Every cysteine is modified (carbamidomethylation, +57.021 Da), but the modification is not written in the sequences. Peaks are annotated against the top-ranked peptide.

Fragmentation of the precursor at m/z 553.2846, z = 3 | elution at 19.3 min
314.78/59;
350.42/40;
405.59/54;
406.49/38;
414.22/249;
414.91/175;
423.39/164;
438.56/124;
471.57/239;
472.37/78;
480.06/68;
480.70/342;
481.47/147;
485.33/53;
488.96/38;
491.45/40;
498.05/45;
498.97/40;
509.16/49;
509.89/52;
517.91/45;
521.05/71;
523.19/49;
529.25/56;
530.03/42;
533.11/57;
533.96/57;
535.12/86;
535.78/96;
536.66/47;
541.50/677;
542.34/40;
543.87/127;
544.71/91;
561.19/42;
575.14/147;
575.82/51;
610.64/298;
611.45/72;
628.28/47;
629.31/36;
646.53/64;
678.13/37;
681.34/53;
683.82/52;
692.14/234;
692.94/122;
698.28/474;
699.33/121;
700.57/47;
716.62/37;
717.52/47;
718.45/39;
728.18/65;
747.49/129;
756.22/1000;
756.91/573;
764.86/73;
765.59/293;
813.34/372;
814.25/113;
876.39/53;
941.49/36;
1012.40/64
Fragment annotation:
509.16  y4
423.39  y7++ +QAH
480.70  y8++ +N(deam)
698.28  b6
813.34  b7 +N(deam)
941.49  b8 +Q
471.57  b8++
1012.40  b9 +A
575.14  b10++ +H
610.64  b11++ +A
692.14  b12++ +Y
756.22  b13++ +K
681.34  b6-NH3
747.49  b13-H2O++
699.33  b6 M+1
814.25  b7 M+1
ID: ANQRLDN(deam)QAHAYKK
Certainty: 85%
Close rivals: ANQRLDNQ(deam)AHAYKK [5%]
Positional isomers that this scan does not fully resolve.
PTMs: deamidation on N7 | Molecular formula: C70H112N24O23 | Calculated monoisotopic mass: 1656.8332 Da | Bond coverage: 8 of 13

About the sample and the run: The digestion used trypsin. Acquisition details: instrument LTQ Orbitrap XL, fragmentation CID. Fragment tolerance: 0.5 m/z.